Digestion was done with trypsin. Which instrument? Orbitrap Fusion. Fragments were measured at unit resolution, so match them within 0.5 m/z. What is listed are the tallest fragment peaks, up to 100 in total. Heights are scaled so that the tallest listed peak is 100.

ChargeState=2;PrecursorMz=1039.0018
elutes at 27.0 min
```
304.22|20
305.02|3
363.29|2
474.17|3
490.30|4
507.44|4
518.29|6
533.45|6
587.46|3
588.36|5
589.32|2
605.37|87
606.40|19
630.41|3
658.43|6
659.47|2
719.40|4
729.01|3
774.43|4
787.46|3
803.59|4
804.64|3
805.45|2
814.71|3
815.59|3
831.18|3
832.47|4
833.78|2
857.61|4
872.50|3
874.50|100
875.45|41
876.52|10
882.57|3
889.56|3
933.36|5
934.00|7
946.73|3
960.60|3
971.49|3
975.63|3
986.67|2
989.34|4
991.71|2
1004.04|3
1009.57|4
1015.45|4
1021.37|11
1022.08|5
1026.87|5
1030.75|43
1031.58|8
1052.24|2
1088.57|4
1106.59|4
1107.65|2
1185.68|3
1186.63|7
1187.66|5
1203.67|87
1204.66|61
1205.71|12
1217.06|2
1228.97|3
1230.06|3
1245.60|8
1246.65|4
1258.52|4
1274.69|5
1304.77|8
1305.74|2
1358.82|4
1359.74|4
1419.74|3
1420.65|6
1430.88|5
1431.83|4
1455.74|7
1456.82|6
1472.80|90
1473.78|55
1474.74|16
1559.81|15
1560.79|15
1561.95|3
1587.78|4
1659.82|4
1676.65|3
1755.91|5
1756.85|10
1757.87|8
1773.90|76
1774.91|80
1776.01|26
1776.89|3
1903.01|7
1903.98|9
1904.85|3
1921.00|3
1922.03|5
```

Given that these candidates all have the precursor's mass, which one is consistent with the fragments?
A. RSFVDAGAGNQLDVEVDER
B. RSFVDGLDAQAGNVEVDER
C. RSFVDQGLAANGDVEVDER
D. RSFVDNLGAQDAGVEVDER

The peptide is RSFVDNLGAQDAGVEVDER (D). The counts of b and y ions that match are 15 for A, 13 for B, 14 for C and 23 for D.

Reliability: 99%
Peak annotations:
| m/z | ion |
|---|---|
| 874.50 | y8 |
| 1472.80 | y14 |
| 605.37 | b5 |
| 1203.67 | b11 |
| 1774.91 | b17 M+1 |
| 1773.90 | b17 |
| 1204.66 | b11 M+1 |
| 1473.78 | y14 M+1 |
| 875.45 | y8 M+1 |
| 304.22 | y2 |
| 606.40 | b5 M+1 |
| 1559.81 | b15 |
| 1560.79 | b15 M+1 |
| 1756.85 | b17-NH3 |
| 1757.87 | b17-NH3 M+1 |
| 1245.60 | y12 |
| 1455.74 | y14-NH3 |
| 1186.63 | b11-NH3 |
| 518.29 | y4 |
| 1456.82 | y14-NH3 M+1 |
| 588.36 | b5-NH3 |
| 1274.69 | b12 |
| 1755.91 | b17-H2O |
| 1187.66 | b11-NH3 M+1 |
| 1922.03 | y18 M+1 |
| 1430.88 | b14 |
| 1359.74 | y13 M+1 |
| 1358.82 | y13 |
| 803.59 | y7 |
| 1587.78 | y15 |
| 719.40 | b6 |
| 1431.83 | b14 M+1 |
| 1088.57 | b10 |
| 832.47 | b7 |
| 490.30 | b4 |
| 889.56 | b8 |
| 1921.00 | y18 |
| 1185.68 | b11-H2O |
| 960.60 | b9 |
| 815.59 | b7-NH3 |
| 630.41 | y5-NH3 |
| 971.49 | y9-H2O |
| 587.46 | b5-H2O |
| 872.50 | b8-NH3 |
| 363.29 | a3 |
| 589.32 | b5-NH3 M+1 |